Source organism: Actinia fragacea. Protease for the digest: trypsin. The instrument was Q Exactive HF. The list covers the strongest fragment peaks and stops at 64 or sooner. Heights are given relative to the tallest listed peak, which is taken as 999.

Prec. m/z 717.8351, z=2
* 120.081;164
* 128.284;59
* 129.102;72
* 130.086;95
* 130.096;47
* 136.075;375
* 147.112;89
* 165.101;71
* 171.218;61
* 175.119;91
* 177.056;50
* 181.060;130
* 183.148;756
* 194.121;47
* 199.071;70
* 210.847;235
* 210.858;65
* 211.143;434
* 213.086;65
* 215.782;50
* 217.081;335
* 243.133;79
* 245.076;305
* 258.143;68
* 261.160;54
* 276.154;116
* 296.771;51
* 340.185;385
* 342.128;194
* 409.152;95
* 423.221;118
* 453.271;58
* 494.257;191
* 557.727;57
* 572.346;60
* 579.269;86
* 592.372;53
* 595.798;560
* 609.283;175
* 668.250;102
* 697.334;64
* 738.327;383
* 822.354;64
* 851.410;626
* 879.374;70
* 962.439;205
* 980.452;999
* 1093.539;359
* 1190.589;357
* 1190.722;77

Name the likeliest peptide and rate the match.
DEPLEIEDAFEK (firm)

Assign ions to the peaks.
- y8, 980.452
- PL-CO internal, 183.148
- y7, 851.410
- y10^2, 595.798
- PL internal, 211.143
- EPL internal, 340.185
- y6, 738.327
- y9, 1093.539
- y10, 1190.589
- a2, 217.081
- b2, 245.076
- y8-H2O, 962.439
- b3, 342.128
- y4, 494.257
- y5, 609.283
- Imm-F, 120.081
- y3, 423.221
- y2, 276.154
- y1-NH3, 130.086
- y1, 147.112
- LE internal, 243.133
- y1-H2O, 129.102
- y2-H2O, 258.143
- b6, 697.334
- PLEI internal, 453.271

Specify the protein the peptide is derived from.
Chloride intracellular channel exc-4-like (LOC116305270, A0A6P8IYY3, Actinia tenebrosa), residues 81 to 92.

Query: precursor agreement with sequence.
theoretical_mz=717.8354; error=-0.4 ppm.

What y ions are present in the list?
y1, y2, y3, y4, y5, y6, y7, y8, y9 and y10.